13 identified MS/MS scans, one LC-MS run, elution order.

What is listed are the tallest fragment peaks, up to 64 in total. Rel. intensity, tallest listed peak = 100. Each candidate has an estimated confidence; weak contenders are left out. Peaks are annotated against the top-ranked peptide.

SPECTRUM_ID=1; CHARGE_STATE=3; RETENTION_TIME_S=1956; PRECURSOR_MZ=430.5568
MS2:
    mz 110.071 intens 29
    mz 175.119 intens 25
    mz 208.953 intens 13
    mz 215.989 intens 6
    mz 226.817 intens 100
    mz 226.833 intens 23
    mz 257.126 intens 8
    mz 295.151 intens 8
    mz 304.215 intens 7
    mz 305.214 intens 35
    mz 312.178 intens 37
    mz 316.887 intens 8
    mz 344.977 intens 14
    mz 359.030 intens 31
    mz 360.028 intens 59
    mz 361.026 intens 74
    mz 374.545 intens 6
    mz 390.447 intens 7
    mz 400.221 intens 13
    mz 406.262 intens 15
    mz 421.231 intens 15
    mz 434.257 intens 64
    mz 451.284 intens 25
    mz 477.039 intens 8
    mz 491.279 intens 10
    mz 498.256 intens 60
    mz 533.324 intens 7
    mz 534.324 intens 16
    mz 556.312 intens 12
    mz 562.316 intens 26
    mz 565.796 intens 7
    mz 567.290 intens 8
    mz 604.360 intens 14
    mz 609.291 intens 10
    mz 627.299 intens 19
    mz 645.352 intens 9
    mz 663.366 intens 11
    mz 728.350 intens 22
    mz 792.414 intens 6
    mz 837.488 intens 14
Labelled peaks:
175.12 y1 +R
312.18 y2 +H
498.26 y3 +W
627.30 y4 +E
728.35 y5 +T
434.26 b1 +(+304.21)-E
562.32 b2 +Q
663.37 b3 +T
792.41 b4 +E
295.15 y2-NH3
609.29 y4-H2O
645.35 b3-H2O
406.26 a1
534.32 a2
110.07 imm H
305.21 whole tag
Plausible peptides:
#1 (+304.21)-EQTEWHR - 0.99

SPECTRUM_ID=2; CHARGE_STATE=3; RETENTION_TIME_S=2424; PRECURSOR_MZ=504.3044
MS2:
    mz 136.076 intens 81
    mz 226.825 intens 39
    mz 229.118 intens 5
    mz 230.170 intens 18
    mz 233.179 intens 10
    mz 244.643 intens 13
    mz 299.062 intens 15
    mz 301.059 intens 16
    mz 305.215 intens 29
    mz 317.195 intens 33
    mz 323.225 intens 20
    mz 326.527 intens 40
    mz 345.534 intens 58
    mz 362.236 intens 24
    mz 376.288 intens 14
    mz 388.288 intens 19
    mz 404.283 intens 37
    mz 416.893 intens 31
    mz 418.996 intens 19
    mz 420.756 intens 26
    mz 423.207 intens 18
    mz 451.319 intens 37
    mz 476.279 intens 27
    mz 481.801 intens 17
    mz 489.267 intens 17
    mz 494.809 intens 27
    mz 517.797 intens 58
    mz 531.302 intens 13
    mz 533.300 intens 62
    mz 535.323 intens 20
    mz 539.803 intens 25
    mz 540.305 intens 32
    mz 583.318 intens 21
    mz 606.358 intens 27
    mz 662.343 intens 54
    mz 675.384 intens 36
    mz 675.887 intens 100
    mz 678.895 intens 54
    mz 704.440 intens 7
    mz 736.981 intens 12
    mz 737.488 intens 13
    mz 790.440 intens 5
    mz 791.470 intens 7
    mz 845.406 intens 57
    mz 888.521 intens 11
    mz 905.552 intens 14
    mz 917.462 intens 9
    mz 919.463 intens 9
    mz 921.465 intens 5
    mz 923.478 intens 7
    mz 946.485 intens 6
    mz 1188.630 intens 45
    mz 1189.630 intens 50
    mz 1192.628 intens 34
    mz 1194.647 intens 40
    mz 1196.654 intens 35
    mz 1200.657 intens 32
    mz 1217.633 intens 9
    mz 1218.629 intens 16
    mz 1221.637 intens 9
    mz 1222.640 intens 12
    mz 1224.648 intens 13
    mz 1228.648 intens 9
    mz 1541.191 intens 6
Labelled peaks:
451.32 y1 +K(+304.21)
905.55 y5
404.28 b1 +(+304.21)-V
535.32 b2 +M
606.36 b3 +A
790.44 b5 +PS
704.44 y3-NH3
791.47 y4-NH3
888.52 y5-NH3
376.29 a1
305.22 whole tag
Plausible peptides:
#1 (+304.21)-VMAPSNRK(+304.21) - 0.90

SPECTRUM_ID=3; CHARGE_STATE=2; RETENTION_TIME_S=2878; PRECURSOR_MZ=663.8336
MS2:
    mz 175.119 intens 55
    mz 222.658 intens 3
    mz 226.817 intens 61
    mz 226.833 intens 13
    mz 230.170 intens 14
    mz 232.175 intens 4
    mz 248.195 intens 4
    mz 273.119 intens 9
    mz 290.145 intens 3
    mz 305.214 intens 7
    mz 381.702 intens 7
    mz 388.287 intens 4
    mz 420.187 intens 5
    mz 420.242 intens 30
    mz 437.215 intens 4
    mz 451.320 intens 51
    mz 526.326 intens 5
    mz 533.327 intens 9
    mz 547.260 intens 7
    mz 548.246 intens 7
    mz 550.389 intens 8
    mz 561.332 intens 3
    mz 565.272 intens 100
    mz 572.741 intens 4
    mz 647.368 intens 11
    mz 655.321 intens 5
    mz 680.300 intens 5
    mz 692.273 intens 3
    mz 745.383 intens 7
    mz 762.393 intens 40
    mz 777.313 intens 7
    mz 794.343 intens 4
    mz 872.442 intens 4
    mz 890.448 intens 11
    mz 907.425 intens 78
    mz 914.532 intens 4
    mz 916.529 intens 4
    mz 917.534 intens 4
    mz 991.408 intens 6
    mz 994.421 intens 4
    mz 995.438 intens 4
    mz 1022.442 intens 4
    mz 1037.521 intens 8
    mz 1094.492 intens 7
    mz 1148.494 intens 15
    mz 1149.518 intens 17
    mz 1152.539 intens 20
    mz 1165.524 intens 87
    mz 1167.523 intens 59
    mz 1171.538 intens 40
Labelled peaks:
175.12 y1 +R
290.15 y2 +D
437.22 y3 +F
565.27 y4 +Q
680.30 y5 +D
794.34 y6 +N
907.43 y7 +L
420.24 b1 +(+304.21)-D
533.33 b2 +L
647.37 b3 +N
762.39 b4 +D
890.45 b5 +Q
1037.52 b6 +F
1152.54 b7 +D
273.12 y2-NH3
420.19 y3-NH3
547.26 y4-H2O
548.25 y4-NH3
777.31 y6-NH3
872.44 b5-H2O
655.32 precursor-NH3²⁺
305.21 whole tag
Plausible peptides:
#1 (+304.21)-DLNDQFDR - 0.99

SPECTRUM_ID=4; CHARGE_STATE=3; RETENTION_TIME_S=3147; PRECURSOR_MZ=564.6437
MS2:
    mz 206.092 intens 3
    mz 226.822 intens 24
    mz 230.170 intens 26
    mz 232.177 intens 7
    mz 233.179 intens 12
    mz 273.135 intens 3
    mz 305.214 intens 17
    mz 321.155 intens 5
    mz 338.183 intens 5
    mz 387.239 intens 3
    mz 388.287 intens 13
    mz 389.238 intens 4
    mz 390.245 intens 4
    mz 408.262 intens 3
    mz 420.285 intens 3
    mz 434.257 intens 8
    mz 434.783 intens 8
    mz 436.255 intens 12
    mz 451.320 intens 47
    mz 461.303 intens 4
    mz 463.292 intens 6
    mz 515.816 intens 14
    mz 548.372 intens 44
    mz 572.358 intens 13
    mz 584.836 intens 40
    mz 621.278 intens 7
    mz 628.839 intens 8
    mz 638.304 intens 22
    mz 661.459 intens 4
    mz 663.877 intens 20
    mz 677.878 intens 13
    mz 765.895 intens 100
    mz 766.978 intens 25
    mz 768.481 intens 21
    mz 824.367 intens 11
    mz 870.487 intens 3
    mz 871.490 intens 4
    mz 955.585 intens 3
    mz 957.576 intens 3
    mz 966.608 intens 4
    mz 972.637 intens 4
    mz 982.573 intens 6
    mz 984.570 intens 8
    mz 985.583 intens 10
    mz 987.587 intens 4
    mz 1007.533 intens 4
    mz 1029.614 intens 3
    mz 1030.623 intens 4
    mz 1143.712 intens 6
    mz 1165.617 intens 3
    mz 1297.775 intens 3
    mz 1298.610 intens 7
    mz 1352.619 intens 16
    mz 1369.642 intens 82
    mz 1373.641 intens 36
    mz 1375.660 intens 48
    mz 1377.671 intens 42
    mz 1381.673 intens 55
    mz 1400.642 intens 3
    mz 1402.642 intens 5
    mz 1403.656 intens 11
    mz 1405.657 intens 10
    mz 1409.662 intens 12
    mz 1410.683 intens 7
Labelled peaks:
338.18 y2 +YR
638.30 y4 +NW
824.37 y6 +GE
628.84 y7²⁺ +K(+304.21)
436.26 b1 +(+304.21)-M
434.78 b2²⁺ +K(+304.21)
463.29 b3²⁺ +G
584.84 b5²⁺ +EN
677.88 b6²⁺ +W
321.16 y2-NH3
621.28 y4-NH3
408.26 a1
305.21 whole tag
Plausible peptides:
#1 (+304.21)-MK(+304.21)GENWYR - 0.90

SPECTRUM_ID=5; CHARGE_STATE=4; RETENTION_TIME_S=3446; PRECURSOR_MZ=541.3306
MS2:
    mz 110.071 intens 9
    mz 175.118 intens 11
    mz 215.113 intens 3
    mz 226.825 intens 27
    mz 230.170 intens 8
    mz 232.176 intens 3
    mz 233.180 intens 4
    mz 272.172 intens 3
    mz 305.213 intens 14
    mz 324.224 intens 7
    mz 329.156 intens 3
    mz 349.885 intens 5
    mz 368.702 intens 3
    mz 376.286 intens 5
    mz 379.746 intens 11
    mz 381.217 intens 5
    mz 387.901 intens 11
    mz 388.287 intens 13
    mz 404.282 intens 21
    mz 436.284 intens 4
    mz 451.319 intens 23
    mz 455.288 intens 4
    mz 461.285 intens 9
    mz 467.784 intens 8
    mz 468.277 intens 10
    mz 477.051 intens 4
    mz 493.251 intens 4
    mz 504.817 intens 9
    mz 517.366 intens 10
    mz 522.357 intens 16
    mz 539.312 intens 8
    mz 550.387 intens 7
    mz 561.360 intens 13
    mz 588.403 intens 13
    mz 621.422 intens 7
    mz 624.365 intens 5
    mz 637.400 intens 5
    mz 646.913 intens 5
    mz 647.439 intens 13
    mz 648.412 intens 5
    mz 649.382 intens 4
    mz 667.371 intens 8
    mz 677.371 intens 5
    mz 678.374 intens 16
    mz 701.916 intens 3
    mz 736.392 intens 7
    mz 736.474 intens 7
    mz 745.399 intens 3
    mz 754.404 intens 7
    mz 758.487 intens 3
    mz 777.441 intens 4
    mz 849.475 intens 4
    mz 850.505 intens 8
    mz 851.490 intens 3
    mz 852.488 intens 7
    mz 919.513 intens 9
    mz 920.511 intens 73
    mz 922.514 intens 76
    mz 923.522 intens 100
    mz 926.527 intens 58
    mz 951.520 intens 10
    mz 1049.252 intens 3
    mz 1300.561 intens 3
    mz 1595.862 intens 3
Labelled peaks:
451.32 y1 +K(+304.21)
550.39 y2 +V
647.44 y3 +P
324.22 y3²⁺
648.41 y6²⁺ +TDK(+304.21)
468.28 b1 +(+304.21)-Y
539.31 b2 +A
667.37 b3 +Q
754.40 b4 +S
736.39 b4-H2O
849.48 b5-H2O
305.21 whole tag
Plausible peptides:
#1 (+304.21)-YAQSLTDK(+304.21)PVK(+304.21) - 0.90

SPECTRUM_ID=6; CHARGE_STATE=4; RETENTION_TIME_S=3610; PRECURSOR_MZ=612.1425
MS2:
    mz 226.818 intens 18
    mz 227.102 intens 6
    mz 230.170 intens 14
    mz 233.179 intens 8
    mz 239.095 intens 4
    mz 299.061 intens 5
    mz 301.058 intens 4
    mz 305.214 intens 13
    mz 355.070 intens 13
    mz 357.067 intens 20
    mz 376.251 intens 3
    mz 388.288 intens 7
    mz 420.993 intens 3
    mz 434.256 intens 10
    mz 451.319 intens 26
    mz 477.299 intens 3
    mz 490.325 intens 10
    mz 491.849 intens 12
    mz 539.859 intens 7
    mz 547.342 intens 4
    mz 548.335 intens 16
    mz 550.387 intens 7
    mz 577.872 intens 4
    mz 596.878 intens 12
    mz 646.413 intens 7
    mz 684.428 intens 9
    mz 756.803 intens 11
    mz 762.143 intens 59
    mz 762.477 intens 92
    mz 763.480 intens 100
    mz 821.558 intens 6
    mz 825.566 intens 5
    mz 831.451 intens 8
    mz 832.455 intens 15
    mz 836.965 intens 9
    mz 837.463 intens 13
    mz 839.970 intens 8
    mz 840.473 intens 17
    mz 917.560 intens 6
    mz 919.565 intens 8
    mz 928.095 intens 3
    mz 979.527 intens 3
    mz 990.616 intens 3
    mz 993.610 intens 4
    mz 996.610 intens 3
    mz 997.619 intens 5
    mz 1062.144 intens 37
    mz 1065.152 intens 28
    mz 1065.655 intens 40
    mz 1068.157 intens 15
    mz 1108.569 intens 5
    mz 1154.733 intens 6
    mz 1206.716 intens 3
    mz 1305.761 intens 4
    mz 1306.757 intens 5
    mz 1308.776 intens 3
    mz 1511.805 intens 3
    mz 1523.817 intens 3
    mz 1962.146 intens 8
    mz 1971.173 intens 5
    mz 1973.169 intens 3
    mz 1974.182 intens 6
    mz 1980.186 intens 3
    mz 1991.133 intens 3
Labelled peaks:
451.32 y1 +K(+304.21)
550.39 y2 +V
491.85 y3²⁺ +K(+304.21)
1154.73 y5 +GD
577.87 y5²⁺
684.43 y7²⁺ +NV
434.26 b1 +(+304.21)-E
547.34 b2 +L
490.33 b3²⁺ +K(+304.21)
539.86 b4²⁺ +V
596.88 b5²⁺ +N
646.41 b6²⁺ +V
305.21 whole tag
Plausible peptides:
#1 (+304.21)-ELK(+304.21)VNVGDK(+304.21)VK(+304.21) - 0.90

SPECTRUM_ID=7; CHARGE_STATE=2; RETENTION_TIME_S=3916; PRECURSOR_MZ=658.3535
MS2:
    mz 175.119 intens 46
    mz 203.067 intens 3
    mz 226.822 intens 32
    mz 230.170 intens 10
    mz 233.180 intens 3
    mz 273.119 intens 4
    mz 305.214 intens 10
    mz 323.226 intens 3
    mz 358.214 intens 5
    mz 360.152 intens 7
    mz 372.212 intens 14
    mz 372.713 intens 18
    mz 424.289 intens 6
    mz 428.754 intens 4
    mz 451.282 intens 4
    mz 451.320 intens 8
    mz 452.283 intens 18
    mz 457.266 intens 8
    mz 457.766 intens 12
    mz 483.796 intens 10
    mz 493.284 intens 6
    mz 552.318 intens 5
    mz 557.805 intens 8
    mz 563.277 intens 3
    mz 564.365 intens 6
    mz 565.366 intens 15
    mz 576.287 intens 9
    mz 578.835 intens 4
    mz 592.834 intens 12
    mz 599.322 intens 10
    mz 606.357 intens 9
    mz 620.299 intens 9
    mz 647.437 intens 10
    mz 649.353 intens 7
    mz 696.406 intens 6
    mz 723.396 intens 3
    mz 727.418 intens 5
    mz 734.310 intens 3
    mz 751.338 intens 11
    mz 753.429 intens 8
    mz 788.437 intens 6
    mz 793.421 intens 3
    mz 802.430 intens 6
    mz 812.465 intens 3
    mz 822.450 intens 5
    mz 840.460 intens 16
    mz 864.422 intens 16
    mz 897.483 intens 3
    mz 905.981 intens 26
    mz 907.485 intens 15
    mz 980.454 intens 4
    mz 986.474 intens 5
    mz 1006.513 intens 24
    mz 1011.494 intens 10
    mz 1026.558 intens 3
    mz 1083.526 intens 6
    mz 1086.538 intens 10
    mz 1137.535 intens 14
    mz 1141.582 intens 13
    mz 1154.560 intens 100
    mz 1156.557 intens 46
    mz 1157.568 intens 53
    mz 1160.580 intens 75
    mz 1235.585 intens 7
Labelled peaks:
175.12 y1 +R
563.28 y5
620.30 y6 +G
751.34 y7 +M
864.42 y8 +I
452.28 b1 +(+304.21)-F
565.37 b2 +I
696.41 b3 +M
753.43 b4 +G
840.46 b5 +S
1026.56 b7 +VS
1141.58 b8 +D
273.12 y2-NH3
360.15 y3-NH3
734.31 y7-NH3
822.45 b5-H2O
424.29 a1
812.47 a5
649.35 precursor-H2O²⁺
305.21 whole tag
Plausible peptides:
#1 (+304.21)-FIMGSVSDR - 0.99
Probably mixed in: (+304.21)-K(+304.21)NDSMLVGWASR, 3+, precursor 658.03. Ions: y5 576.29, y7 788.44, y9 1006.51, y11 1235.59

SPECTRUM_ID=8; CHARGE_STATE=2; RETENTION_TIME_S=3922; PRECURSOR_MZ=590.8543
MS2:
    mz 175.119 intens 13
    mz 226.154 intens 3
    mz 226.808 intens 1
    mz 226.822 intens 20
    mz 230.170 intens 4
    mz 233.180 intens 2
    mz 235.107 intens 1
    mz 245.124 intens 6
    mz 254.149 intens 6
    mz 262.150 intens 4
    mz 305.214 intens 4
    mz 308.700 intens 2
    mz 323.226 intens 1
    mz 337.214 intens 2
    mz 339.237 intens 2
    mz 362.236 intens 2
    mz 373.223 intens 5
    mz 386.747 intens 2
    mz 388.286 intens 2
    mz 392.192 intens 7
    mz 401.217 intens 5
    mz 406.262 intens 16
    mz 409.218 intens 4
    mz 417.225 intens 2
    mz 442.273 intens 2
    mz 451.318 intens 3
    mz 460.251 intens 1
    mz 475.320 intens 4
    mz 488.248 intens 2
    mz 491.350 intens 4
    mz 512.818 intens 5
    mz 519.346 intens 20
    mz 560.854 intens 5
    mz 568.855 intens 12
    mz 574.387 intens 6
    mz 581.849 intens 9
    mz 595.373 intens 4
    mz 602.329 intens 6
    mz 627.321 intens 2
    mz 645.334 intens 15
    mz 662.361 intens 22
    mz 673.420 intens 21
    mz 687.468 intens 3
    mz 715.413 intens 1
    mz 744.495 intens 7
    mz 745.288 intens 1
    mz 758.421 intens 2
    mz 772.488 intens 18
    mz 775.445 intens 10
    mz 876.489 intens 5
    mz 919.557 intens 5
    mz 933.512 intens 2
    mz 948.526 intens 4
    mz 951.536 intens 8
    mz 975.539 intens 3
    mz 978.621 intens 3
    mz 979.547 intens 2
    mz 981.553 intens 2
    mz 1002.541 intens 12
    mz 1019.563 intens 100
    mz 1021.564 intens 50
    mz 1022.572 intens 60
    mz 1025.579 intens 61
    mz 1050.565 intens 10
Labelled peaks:
175.12 y1 +R
262.15 y2 +S
409.22 y3 +F
662.36 y6 +PGV
775.45 y7 +L
406.26 b1 +(+304.21)-T
519.35 b2 +L
673.42 b4 +PG
772.49 b5 +V
919.56 b6 +F
245.12 y2-NH3
392.19 y3-NH3
645.33 y6-NH3
758.42 y7-NH3
491.35 a2
744.50 a5
581.85 precursor-H2O²⁺
254.15 int. PGV
401.22 int. PGVF
488.25 int. PGVFS
305.21 whole tag
Plausible peptides:
#1 (+304.21)-TLPGVFSR - 0.99

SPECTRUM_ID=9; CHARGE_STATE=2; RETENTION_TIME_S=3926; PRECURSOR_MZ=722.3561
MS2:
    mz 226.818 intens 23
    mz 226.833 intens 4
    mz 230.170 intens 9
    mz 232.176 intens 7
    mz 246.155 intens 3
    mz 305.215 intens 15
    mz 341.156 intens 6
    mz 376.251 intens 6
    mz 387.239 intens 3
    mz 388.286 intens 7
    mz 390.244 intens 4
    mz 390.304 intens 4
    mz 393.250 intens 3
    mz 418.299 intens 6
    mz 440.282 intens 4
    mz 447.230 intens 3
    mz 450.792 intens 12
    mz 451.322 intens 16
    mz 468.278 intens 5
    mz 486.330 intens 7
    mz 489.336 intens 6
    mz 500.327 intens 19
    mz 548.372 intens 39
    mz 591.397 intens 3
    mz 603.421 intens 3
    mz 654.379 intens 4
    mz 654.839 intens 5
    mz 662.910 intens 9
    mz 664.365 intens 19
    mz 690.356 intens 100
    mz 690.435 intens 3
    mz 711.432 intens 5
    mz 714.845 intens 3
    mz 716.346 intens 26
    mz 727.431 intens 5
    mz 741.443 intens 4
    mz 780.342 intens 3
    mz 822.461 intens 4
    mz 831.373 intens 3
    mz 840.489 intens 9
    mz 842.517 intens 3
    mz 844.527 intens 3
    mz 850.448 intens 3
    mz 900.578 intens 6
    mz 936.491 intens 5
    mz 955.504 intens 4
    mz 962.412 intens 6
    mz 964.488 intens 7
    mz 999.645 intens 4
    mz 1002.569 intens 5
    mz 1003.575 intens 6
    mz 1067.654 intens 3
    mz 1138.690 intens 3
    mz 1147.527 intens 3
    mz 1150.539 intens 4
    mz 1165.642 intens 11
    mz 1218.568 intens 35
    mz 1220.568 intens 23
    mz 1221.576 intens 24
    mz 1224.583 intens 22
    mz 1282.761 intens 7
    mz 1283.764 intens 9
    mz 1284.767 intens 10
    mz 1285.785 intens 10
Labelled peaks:
246.16 y2 +AR
780.34 y6
418.30 b1 +(+304.21)-L
664.37 b3 +MD
850.45 b4 +W
964.49 b5 +N
716.35 y6-CH4SO
831.37 y7-CH4SO
962.41 y8-CH4SO
390.30 a1
936.49 a5
690.36 precursor-CH4SO²⁺
305.22 whole tag
Plausible peptides:
#1 (+304.21)-LMDWNM(+15.99)SAR - 0.90
Probably mixed in: (+304.21)-YK(+304.21)VPLDEYPK(+304.21), 3+, precursor 722.10. Ions: y1 451.32, y2 548.37, y3 711.43, b2 900.58, y5 955.50, b3 999.65, y7 1165.64

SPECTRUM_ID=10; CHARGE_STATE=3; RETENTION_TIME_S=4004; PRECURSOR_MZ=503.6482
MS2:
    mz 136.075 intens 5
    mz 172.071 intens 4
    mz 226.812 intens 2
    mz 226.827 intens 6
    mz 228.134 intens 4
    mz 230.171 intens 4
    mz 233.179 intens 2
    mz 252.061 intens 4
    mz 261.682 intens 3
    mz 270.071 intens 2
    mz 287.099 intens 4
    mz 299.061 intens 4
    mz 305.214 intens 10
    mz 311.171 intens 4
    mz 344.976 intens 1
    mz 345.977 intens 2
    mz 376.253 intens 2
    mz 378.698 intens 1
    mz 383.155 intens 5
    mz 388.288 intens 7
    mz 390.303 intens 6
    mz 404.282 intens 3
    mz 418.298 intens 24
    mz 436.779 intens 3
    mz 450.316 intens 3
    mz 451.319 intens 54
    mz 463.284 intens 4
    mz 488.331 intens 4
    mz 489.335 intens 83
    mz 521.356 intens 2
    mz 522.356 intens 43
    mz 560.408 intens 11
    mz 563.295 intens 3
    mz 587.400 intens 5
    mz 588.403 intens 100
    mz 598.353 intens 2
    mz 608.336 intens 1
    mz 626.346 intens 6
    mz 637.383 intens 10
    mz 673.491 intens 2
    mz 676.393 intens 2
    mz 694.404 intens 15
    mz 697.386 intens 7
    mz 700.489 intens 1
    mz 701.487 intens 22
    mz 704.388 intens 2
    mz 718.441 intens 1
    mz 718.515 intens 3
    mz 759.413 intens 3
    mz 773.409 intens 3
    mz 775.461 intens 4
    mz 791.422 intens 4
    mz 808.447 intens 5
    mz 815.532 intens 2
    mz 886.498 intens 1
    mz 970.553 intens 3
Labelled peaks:
451.32 y1 +K(+304.21)
522.36 y2 +A
261.68 y2²⁺
637.38 y3 +D
694.40 y4 +G
808.45 y5 +N
418.30 b1 +(+304.21)-L
489.34 b2 +A
588.40 b3 +V
701.49 b4 +L
815.53 b5 +N
676.39 y4-H2O
791.42 y5-NH3
970.55 b7-NH3
390.30 a1
560.41 a3
673.49 a4
172.07 int. NG
228.13 int. LN
287.10 int. NGD
305.21 whole tag
Plausible peptides:
#1 (+304.21)-LAVLNGDAK(+304.21) - 0.99

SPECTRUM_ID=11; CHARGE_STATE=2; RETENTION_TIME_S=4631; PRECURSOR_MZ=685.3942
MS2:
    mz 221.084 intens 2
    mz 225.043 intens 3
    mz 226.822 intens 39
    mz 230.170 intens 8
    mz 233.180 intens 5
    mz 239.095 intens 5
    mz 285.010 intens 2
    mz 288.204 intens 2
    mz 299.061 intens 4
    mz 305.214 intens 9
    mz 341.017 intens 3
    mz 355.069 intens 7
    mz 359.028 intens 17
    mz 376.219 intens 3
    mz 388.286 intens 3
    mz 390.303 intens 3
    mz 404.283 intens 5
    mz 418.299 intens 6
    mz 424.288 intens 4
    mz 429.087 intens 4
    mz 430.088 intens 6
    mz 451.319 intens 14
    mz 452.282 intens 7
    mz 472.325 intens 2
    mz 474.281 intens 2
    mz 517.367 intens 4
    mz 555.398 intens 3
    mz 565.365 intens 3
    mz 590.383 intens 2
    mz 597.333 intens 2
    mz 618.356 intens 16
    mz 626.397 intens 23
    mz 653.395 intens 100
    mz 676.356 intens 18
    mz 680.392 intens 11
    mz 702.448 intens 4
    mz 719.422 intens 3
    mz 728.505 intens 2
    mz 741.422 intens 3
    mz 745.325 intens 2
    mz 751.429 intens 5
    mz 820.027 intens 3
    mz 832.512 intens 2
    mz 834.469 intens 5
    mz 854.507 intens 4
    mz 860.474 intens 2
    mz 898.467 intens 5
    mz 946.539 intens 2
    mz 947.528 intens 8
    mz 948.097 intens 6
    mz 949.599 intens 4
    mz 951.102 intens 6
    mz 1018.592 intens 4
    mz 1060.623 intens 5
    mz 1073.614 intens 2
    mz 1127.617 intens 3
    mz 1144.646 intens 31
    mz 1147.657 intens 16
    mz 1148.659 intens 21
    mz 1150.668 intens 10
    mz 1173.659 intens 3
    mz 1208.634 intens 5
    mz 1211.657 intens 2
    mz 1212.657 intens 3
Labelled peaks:
288.20 y2 +IR
472.33 y4 +LA
452.28 b1 +(+304.21)-F
565.37 b2 +I
680.39 b3 +D
751.43 b4 +A
898.47 b5 +M(+15.99)
626.40 y6-CH4SO
741.42 y7-CH4SO
854.51 y8-CH4SO
834.47 b5-CH4SO
1018.59 b7-CH4SO
424.29 a1
653.40 precursor-CH4SO²⁺
305.21 whole tag
Plausible peptides:
#1 (+304.21)-FIDAM(+15.99)LAIR - 0.90
Probably mixed in: (+304.21)-ITAEIDIIK(+304.21)K(+304.21), 3+, precursor 686.11. Ions: y1 451.32, b3 590.38, b4 719.42, b5 832.51, b7 1060.62

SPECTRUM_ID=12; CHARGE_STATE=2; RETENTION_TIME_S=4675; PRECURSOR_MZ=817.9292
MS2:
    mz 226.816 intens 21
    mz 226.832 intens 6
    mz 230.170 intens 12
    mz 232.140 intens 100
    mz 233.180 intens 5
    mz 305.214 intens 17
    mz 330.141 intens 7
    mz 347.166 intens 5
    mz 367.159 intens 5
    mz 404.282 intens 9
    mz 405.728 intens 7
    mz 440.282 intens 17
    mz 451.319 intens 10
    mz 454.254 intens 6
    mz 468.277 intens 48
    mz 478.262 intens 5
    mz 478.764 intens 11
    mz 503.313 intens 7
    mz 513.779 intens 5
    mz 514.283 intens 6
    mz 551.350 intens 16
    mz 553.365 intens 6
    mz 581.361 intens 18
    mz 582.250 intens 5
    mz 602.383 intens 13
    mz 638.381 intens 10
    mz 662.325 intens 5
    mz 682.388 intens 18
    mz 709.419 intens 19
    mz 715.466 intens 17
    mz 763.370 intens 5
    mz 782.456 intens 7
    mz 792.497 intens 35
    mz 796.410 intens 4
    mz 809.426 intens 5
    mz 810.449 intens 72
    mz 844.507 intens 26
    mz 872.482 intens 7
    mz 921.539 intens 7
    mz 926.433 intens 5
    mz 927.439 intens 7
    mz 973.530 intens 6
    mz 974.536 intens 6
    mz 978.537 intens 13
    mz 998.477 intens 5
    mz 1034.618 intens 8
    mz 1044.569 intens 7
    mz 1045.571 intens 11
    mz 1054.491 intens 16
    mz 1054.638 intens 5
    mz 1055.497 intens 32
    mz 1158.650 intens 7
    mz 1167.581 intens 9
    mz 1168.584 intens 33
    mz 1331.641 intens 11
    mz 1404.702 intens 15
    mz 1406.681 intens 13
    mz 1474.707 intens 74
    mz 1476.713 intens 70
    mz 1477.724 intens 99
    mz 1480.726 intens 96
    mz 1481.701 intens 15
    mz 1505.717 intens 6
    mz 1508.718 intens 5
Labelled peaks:
232.14 y2 +GR
347.17 y3 +D
662.33 y6 +ALM
763.37 y7 +T
926.43 y8 +Y
1054.49 y10 +GA
1167.58 y11 +I
468.28 b1 +(+304.21)-Y
581.36 b2 +I
638.38 b3 +G
709.42 b4 +A
872.48 b5 +Y
973.53 b6 +T
1044.57 b7 +A
330.14 y3-NH3
440.28 a1
553.37 a2
305.21 whole tag
974.54 b6 isotope
Plausible peptides:
#1 (+304.21)-YIGAYTALMDGR - 0.99

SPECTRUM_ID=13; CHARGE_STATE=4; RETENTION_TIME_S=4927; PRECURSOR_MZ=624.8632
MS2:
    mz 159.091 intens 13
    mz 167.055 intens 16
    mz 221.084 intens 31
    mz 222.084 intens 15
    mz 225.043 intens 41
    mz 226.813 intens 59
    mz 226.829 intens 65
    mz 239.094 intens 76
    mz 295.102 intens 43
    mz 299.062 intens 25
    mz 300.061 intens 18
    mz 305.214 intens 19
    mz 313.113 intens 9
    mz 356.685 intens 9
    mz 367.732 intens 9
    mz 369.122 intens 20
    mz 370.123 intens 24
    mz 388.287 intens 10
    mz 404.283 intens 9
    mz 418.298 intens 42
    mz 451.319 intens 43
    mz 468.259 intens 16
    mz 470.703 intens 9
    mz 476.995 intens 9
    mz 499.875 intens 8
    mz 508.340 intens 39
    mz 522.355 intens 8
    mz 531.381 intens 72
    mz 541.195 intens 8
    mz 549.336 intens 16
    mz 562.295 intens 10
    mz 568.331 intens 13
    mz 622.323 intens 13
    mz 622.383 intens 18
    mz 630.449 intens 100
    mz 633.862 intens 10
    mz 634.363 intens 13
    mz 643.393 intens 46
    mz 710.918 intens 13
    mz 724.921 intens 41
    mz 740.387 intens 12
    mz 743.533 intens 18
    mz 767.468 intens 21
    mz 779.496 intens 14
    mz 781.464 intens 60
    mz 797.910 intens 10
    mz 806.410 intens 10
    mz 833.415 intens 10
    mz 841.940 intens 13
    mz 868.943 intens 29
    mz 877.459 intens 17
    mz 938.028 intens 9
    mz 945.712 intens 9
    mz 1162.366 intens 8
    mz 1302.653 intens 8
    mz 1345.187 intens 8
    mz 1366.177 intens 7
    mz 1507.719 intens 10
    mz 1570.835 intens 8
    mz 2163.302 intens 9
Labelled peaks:
451.32 y1 +K(+304.21)
508.34 y2 +G
622.38 y3 +N
468.26 y6²⁺ +PTD
806.41 y11²⁺
841.94 y12²⁺ +A
877.46 y13²⁺ +A
418.30 b1 +(+304.21)-I
531.38 b2 +L
630.45 b3 +V
743.53 b4 +I
643.39 b9²⁺
724.92 b10²⁺ +Y
781.46 b11²⁺ +L
938.03 b14²⁺ +PTD
740.39 y10-NH3²⁺
797.91 y11-NH3²⁺
833.42 y12-NH3²⁺
868.94 y13-NH3²⁺
562.30 int. ERYL
305.21 whole tag
Plausible peptides:
#1 (+304.21)-ILVIAADERYLPTDNGK(+304.21) - 0.99

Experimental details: The digestion used trypsin. Data were collected on Orbitrap Fusion Lumos.